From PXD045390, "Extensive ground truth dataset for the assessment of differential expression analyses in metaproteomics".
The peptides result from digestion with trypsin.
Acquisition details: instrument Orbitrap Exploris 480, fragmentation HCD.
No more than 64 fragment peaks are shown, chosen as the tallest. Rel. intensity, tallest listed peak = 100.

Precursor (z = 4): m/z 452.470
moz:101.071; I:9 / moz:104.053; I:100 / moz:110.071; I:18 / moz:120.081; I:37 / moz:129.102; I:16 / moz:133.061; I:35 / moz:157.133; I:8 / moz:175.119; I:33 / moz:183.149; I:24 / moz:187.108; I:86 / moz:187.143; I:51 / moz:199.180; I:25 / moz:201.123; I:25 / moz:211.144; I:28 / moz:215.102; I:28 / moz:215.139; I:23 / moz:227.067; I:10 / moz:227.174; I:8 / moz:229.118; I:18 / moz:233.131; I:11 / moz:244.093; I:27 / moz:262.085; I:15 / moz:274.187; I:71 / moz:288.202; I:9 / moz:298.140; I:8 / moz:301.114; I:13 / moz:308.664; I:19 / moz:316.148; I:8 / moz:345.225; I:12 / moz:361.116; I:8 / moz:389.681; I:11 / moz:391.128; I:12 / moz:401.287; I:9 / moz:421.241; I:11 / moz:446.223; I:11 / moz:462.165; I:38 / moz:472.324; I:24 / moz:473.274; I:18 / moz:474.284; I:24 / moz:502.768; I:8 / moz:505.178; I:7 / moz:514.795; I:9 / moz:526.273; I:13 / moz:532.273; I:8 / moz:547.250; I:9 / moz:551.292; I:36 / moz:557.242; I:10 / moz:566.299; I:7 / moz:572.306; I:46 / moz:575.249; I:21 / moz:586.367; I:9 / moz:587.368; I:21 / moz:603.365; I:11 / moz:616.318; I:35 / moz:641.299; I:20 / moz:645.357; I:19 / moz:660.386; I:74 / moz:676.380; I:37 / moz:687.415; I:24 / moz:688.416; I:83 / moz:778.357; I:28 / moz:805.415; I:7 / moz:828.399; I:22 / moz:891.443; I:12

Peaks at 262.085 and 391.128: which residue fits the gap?
The two peaks differ by 129.043; this matches glutamate (E), residue mass 129.043.

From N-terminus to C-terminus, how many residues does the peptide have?
The peptide is 15 residues long.

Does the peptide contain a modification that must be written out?
Yes. Mods: carbamidomethylation on C2.

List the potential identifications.
TC(+57.02)EALMPLIHDHDVR (99%)

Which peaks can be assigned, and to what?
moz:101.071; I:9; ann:n/a / moz:104.053; I:100; ann:Imm-M / moz:110.071; I:18; ann:Imm-H / moz:120.081; I:37; ann:n/a / moz:129.102; I:16; ann:n/a / moz:133.061; I:35; ann:n/a / moz:157.133; I:8; ann:n/a / moz:175.119; I:33; ann:y1 / moz:183.149; I:24; ann:n/a / moz:187.108; I:86; ann:n/a / moz:187.143; I:51; ann:n/a / moz:199.180; I:25; ann:n/a / moz:201.123; I:25; ann:n/a / moz:211.144; I:28; ann:n/a / moz:215.102; I:28; ann:n/a / moz:215.139; I:23; ann:n/a / moz:227.067; I:10; ann:n/a / moz:227.174; I:8; ann:n/a / moz:229.118; I:18; ann:n/a / moz:233.131; I:11; ann:n/a / moz:244.093; I:27; ann:n/a / moz:262.085; I:15; ann:b2 / moz:274.187; I:71; ann:y2 / moz:288.202; I:9; ann:n/a / moz:298.140; I:8; ann:n/a / moz:301.114; I:13; ann:n/a / moz:308.664; I:19; ann:n/a / moz:316.148; I:8; ann:n/a / moz:345.225; I:12; ann:n/a / moz:361.116; I:8; ann:internal-C(+57.02)EA / moz:389.681; I:11; ann:y6 2+ / moz:391.128; I:12; ann:b3 / moz:401.287; I:9; ann:n/a / moz:421.241; I:11; ann:n/a / moz:446.223; I:11; ann:y7 2+ / moz:462.165; I:38; ann:b4 / moz:472.324; I:24; ann:n/a / moz:473.274; I:18; ann:n/a / moz:474.284; I:24; ann:n/a / moz:502.768; I:8; ann:y8 2+ / moz:505.178; I:7; ann:internal-HDHD / moz:514.795; I:9; ann:n/a / moz:526.273; I:13; ann:y4 / moz:532.273; I:8; ann:n/a / moz:547.250; I:9; ann:a5 / moz:551.292; I:36; ann:y9 2+ / moz:557.242; I:10; ann:b5-H2O / moz:566.299; I:7; ann:n/a / moz:572.306; I:46; ann:n/a / moz:575.249; I:21; ann:b5 / moz:586.367; I:9; ann:n/a / moz:587.368; I:21; ann:n/a / moz:603.365; I:11; ann:n/a / moz:616.318; I:35; ann:n/a / moz:641.299; I:20; ann:y5 / moz:645.357; I:19; ann:n/a / moz:660.386; I:74; ann:n/a / moz:676.380; I:37; ann:n/a / moz:687.415; I:24; ann:n/a / moz:688.416; I:83; ann:n/a / moz:778.357; I:28; ann:y6 / moz:805.415; I:7; ann:n/a / moz:828.399; I:22; ann:n/a / moz:891.443; I:12; ann:y7

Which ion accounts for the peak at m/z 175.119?
Ion y1 is the peak at m/z 175.119: the last residue (R), charge 1+.

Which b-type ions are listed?
b2, b3, b4 and b5.

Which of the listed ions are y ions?
y1, y2, y4, y5, y6, y7, y8 and y9.